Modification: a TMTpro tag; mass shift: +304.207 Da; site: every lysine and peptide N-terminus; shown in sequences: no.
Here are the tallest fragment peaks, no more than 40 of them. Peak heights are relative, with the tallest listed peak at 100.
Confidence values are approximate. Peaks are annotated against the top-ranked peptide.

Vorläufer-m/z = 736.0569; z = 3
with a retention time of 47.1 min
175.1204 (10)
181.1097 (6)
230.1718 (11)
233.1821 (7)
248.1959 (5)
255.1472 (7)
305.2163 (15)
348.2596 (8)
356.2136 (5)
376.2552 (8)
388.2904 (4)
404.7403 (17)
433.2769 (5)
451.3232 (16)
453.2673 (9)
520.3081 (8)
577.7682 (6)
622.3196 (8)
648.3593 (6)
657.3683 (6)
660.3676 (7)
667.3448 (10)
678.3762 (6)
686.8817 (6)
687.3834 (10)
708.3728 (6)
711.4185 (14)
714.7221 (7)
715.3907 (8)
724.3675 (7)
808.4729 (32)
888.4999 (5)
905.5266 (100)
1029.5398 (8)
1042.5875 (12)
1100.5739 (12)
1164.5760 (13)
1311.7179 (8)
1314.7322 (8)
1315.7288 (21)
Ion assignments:
| m/z | ion |
|---|---|
| 175.1204 | y1 |
| 711.4185 | y6 |
| 356.2136 | y6^2 |
| 808.4729 | y7 |
| 404.7403 | y7^2 |
| 905.5266 | y8 |
| 453.2673 | y8^2 |
| 1042.5875 | y9 |
| 433.2769 | b1 |
| 520.3081 | b2 |
| 667.3448 | b3 |
| 724.3675 | b4 |
| 1164.5760 | b9 |
| 255.1472 | y2-17 |
| 888.4999 | y8-17 |
| 660.3676 | b4-64 |
| 1029.5398 | b8-64 |
| 1100.5739 | b9-64 |
| 714.7221 | prec-64^3 |
| 305.2163 | cleaved tag |
Leading candidate: QSM[+15.9949]GPSGQAHPPPQTLPR
Match confidence: confident
PTMs: oxidation on M3 | Elemental formula: C88[13C]7H153N27[15N]2O29S | Theoretical neutral mass: 2205.1285 Da | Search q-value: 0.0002 | Residues whose order the peaks leave open: P5-A9, P13-P17

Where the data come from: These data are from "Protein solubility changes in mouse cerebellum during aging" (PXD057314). The sample comes from Mus musculus. Sample details: run type: fraction series; material: cerebellum; fraction: 54. Proteolytic enzyme: trypsin. Mass spectrometer: Orbitrap Exploris 480. Fragmentation method: HCD.